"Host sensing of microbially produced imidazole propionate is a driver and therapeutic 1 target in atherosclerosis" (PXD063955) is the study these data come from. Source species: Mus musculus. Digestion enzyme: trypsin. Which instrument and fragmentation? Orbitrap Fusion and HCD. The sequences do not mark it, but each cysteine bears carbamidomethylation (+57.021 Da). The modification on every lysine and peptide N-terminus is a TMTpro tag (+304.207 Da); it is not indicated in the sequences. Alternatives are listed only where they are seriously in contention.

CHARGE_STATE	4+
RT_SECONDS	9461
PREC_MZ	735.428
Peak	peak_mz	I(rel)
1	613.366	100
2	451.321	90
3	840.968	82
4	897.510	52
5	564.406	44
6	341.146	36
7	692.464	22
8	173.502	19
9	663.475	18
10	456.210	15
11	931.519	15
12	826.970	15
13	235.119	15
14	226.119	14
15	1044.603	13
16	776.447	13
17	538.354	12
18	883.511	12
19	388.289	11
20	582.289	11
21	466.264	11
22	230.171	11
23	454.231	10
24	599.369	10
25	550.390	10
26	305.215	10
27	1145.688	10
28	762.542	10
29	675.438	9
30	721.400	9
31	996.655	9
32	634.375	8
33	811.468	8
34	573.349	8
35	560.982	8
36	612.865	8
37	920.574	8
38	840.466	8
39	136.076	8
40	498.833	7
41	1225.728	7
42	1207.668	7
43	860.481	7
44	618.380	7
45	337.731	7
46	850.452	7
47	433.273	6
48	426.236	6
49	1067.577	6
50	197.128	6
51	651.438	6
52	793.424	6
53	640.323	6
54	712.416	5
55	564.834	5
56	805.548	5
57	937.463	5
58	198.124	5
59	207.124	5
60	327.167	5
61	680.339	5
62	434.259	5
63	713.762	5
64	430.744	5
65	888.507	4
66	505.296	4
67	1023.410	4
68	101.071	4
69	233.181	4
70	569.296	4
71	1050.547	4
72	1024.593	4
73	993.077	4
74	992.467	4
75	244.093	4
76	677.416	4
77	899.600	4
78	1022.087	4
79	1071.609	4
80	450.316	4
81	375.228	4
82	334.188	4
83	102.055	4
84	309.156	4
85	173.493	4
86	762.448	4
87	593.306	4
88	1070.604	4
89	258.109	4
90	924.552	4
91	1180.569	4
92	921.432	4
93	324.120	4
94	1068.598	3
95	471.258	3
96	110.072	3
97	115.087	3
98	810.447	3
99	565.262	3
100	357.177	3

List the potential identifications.
QCSLKPTQEIPQDLQIK, 0.99

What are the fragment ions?
451.321 is y1; 564.406 is y2; 692.464 is y3; 805.548 is y4; 920.574 is y5; 1145.688 is y7; 573.349 is y7++; 433.273 is b1; 593.306 is b2; 680.339 is b3; 793.424 is b4; 1225.728 is b5; 613.366 is b5++; 712.416 is b7++; 776.447 is b8++; 840.968 is b9++; 897.510 is b10++; 1067.577 is b13++; 675.438 is y3-NH3; 564.834 is y7-NH3++; 888.507 is b10-H2O++; 198.124 is PQ-CO internal; 226.119 is PQ internal; 244.093 is QD internal; 258.109 is QE internal; 309.156 is PTQ-H2O internal; 327.167 is PTQ internal; 341.146 is PQD internal; 357.177 is QDL internal; 454.231 is IPQD internal; 456.210 is PTQE internal; 569.296 is PTQEI internal; 582.289 is PQDLQ internal; 101.071 is imm(Q); 102.055 is imm(E); 305.215 is tag ion

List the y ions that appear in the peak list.
y1, y2, y3, y4, y5 and y7.

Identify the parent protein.
Mixed lineage kinase domain-like protein (Mlkl, Q9D2Y4), residues 168 to 184.

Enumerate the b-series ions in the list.
b1, b2, b3, b4, b5, b7, b8, b9, b10 and b13.